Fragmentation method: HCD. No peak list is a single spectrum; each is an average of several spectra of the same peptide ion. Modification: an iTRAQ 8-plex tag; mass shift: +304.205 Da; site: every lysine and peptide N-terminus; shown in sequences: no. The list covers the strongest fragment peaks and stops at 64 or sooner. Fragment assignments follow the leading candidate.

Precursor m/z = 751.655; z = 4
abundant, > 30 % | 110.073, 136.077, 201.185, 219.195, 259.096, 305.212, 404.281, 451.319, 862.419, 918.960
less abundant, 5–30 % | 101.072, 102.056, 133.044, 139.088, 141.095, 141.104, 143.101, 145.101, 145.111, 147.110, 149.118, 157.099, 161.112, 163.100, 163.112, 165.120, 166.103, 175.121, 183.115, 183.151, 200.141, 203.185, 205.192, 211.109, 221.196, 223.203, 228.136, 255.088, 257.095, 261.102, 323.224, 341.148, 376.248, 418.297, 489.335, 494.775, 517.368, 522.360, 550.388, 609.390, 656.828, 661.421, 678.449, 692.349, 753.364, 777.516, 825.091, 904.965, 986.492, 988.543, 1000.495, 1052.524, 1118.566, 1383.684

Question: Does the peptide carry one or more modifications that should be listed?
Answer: No, nothing to report.

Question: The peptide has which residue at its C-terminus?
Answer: Residue: lysine (K).

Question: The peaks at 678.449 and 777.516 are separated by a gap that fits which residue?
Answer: Gap of 99.067 observed, consistent with residue mass 99.068 for valine (V).

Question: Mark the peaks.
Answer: 451.32 [y1 +K] | 550.39 [y2 +V] | 678.45 [y3 +Q] | 777.52 [y4 +V] | 418.30 [b1 +L] | 489.34 [b2 +A] | 1118.57 [b9] | 656.83 [b11^2 +HG] | 1383.68 [b12 +A] | 692.35 [b12^2] | 862.42 [b16^2] | 918.96 [b17^2 +L] | 1000.50 [b18^2 +Y] | 661.42 [y3-NH3] | 341.15 [internal PAGD] | 101.07 [Q immonium] | 102.06 [E immonium] | 110.07 [H immonium] | 136.08 [Y immonium] | 305.21 [tag ion]

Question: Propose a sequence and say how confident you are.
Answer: LAGEGEAGEHGAPAGDLYVQVQVK
ID confidence: firm, 99%

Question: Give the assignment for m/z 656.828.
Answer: At m/z 656.828: b11^2, corresponding to the first 11 residues (LAGEGEAGEHG), charge 2+.

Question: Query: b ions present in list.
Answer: b1, b2, b9, b11, b12, b16, b17 and b18.

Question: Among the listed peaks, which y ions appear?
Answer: y1, y2, y3 and y4.

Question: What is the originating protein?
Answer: Chaperone protein DnaJ (dnaJ, P08622), residues 228 to 251.